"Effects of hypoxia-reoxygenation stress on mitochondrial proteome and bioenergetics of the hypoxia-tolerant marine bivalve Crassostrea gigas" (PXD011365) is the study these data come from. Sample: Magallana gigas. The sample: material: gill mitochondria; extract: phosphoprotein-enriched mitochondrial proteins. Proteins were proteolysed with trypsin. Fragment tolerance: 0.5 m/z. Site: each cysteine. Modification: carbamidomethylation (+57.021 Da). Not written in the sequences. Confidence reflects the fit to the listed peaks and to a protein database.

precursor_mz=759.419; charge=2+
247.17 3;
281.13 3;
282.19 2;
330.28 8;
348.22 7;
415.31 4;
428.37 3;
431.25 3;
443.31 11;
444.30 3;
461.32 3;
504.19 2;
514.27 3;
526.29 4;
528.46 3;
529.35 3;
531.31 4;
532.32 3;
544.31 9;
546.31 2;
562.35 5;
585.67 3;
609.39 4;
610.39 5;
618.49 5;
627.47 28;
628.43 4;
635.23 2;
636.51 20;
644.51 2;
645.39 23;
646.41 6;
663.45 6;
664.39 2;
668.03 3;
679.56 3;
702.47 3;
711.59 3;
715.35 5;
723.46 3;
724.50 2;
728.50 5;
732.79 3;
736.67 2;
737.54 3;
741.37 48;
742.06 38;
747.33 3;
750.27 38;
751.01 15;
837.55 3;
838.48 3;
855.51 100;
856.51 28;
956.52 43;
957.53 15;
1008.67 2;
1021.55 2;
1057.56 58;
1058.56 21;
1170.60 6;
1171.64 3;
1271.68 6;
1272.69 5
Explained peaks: b2 247.17 | b3-H2O 330.28 | b3 348.22 | y7^2 428.37 | b4-H2O 443.31 | b4 461.32 | y4-NH3 514.27 | y4 531.31 | b5-H2O 544.31 | b5 562.35 | y11-H2O^2 or y5-NH3 627.47 | y11^2 636.51 | y5 644.51 | b6-H2O 645.39 | b6-H2O+i 646.41 | b6 663.45 | b6+i 664.39 | y6-NH3 741.37 | precursor-H2O^2 750.27 | y7-H2O 837.55 | y7 855.51 | y8 956.52 | y8+i 957.53 | y9 1057.56 | y9+i 1058.56 | y10 1170.60 | y10+i 1171.64 | y11 1271.68 | y11+i 1272.69
Likeliest peptide: FVTITTPNLNELR
Estimated confidence: high
Formula: C68H112N18O21; Calculated mass: 1516.8249 Da; Intensity explained: 73%; Bonds covered: 7 of 12; Observed mass: 1516.823 Da